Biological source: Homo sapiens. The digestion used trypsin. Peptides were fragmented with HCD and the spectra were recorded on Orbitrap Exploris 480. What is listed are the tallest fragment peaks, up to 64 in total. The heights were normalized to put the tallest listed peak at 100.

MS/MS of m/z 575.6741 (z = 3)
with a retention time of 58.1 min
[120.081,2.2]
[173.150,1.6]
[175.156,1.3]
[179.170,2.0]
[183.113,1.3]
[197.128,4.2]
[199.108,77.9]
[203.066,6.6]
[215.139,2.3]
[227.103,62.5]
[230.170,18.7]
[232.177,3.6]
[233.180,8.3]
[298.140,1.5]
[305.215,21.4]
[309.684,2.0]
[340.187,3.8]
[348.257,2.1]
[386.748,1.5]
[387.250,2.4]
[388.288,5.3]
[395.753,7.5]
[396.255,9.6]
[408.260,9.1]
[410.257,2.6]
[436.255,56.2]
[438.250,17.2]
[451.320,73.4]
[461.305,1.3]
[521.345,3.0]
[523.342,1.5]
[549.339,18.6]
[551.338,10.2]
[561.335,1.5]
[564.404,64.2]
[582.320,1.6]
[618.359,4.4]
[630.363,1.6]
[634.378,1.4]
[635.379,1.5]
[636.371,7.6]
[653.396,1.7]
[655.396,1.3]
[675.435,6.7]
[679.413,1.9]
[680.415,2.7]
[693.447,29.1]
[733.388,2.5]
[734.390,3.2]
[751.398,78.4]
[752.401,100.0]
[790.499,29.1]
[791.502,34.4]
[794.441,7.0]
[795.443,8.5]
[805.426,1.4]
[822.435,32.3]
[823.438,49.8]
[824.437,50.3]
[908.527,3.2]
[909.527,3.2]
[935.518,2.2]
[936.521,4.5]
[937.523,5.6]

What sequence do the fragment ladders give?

In neutral form, the 3+ precursor at m/z 575.6741 has a mass of 1724.000 Da.

Reading from the C-terminal end, the y series starts at water plus a proton (19.018):
y1 451.320: +432.302 = K(+304.21)
y2 564.404: +113.084 = L/I
y3 693.447: +129.043 = E
y4 790.499: +97.052 = P
MH+ minus the last y ion: 934.51 = a gap (residues unknown)

The b series is read from the N-terminus and starts from a proton (1.007):
b1 436.255: +435.248 = M with the terminal +304.21
b2 549.339: +113.084 = L/I
b3 636.371: +87.032 = S
b4 751.398: +115.027 = D
b5 822.435: +71.037 = A
b6 935.518: +113.083 = L/I

It matches [TMTpro]-MISDAIPELK[TMTpro], which is 1724.004 Da by calculation. The mass differences alone cannot distinguish L from I.

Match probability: 99%
Ions assigned: 451.320 -> y_1 | 564.404 -> y_2 | 693.447 -> y_3 | 790.499 -> y_4 | 395.753 -> y_4 2+ | 436.255 -> b_1 | 549.339 -> b_2 | 636.371 -> b_3 | 751.398 -> b_4 | 822.435 -> b_5 | 935.518 -> b_6 | 675.435 -> y_3-H2O | 386.748 -> y_4-H2O 2+ | 618.359 -> b_3-H2O | 733.388 -> b_4-H2O | 408.260 -> a_1 | 521.345 -> a_2 | 794.441 -> a_5 | 199.108 -> internal-PE-CO | 203.066 -> internal-SD | 227.103 -> internal-PE | 340.187 -> internal-IPE | 305.215 -> intact tag